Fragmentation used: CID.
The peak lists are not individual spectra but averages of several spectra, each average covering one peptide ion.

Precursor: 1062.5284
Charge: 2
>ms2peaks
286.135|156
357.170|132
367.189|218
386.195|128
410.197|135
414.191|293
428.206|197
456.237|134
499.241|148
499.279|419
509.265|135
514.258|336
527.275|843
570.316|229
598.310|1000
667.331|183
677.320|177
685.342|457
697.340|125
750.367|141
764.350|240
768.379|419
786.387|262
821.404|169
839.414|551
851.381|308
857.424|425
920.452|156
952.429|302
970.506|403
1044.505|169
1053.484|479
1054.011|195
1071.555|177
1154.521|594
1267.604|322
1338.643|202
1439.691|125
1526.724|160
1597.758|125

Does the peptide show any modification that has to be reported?
No modifications to list.

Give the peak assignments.
y_3 +YGK 367.189 | y_4 +F 514.258 | y_5 +Y 677.320 | y_6 +S 764.350 | y_7 +S 851.381 | y_8 +T 952.429 | y_9 +T 1053.484 | y_10 +T 1154.521 | y_11 +I 1267.604 | y_12 +A 1338.643 | y_13 +T 1439.691 | y_14 +S 1526.724 | y_15 +A 1597.758 | b_3 +ADV 286.135 | b_4 +A 357.170 | b_5 +G 414.191 | b_6 +L 527.275 | b_7 +A 598.310 | b_8 +S 685.342 | b_9 +T 786.387 | b_10 +A 857.424 | b_11 +I 970.506 | b_12 +T 1071.555 | b_6-H2O 509.265 | b_8-H2O 667.331 | b_9-H2O 768.379 | b_10-H2O 839.414 | a_5 386.195 | a_6 499.279 | a_7 570.316 | parent-NH3++ 1054.011

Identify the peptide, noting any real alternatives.
ADVAGLASTAITTTSSYFYGK
P(correct): 0.99

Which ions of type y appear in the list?
y3, y4, y5, y6, y7, y8, y9, y10, y11, y12, y13, y14 and y15.